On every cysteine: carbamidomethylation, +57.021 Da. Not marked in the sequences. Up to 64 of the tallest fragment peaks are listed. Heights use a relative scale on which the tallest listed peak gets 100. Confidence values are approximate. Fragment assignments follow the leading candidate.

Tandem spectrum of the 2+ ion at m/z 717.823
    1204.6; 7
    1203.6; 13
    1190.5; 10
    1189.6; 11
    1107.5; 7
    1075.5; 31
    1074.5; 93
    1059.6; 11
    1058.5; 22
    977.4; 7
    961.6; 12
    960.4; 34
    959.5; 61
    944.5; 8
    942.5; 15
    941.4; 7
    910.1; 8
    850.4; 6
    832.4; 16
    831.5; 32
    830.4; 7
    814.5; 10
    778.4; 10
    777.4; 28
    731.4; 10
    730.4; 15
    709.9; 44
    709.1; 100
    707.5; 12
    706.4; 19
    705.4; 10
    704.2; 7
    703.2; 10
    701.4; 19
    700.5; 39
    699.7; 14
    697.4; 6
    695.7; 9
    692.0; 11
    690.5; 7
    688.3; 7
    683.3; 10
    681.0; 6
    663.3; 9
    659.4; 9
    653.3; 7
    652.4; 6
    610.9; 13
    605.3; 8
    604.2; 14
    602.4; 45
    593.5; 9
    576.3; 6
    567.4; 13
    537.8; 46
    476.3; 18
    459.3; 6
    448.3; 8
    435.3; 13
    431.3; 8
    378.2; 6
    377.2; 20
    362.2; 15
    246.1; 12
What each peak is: 567.4 -> y(4), 730.4 -> y(5), 831.5 -> y(6), 959.5 -> y(7), 1058.5 -> y(8), 1189.6 -> y(9), 652.4 -> y(10)++, 246.1 -> b(2), 377.2 -> b(3), 476.3 -> b(4), 604.2 -> b(5), 705.4 -> b(6), 941.4 -> y(7)-H2O, 942.5 -> y(7)-NH3, 459.3 -> b(4)-NH3, 688.3 -> b(6)-NH3, 850.4 -> b(7)-H2O, 1107.5 -> b(9)-H2O, 448.3 -> a(4), 576.3 -> a(5), 709.1 -> parent-H2O++, 378.2 -> b(3) iso1, 832.4 -> y(6) iso1, 960.4 -> y(7) iso1, 1059.6 -> y(8) iso1
Best match: MNMVQTYEQYK
Chance of being right: 99%
Mods: none
Calculated mass: 1433.6319 Da
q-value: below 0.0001
Measured neutral mass: 1433.631 Da

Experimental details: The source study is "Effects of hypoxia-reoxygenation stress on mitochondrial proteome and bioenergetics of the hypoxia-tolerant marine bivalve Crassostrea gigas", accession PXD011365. The biological source of the sample is Magallana gigas. Conditions of this sample: material: gill mitochondria; extract: phosphoprotein-enriched mitochondrial proteins. Proteins were digested with trypsin. Fragment m/z values are accurate only to about 0.5.